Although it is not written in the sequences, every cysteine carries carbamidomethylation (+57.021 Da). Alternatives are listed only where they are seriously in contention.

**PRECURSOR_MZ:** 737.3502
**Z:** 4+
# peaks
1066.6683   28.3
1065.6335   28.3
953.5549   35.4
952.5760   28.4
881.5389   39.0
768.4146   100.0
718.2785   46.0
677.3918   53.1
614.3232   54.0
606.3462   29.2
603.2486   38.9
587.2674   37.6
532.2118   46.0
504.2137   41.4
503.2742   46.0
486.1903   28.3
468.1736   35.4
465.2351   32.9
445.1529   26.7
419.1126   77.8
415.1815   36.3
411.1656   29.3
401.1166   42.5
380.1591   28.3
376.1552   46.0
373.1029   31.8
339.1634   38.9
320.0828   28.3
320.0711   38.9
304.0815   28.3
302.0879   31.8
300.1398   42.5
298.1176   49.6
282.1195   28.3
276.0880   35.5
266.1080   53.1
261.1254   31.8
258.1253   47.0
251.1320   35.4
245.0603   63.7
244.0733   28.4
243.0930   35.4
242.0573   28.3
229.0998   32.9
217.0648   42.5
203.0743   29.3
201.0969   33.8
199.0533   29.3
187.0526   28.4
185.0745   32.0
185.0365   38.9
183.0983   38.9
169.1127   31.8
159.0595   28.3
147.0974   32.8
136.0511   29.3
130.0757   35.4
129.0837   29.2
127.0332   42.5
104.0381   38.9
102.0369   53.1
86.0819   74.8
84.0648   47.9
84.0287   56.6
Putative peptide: N[Deamidated]GMDLADEVGDETTGDM[Oxidation]LLAIHQNIEK [about even, 40%]
Measured neutral mass: 2945.372 Da
Peaks accounted for: {"401.1166": "b4-H2O", "504.2137": "a5", "532.2118": "b5", "603.2486": "b6", "614.3232": "y5-NH3", "718.2785": "b7", "768.4146": "y6"}

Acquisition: The origin of the sample is Bacillus subtilis. Experimental condition: extract: phosphopeptide enrichment. Proteolysis: trypsin. Instrument = TripleTOF 5600.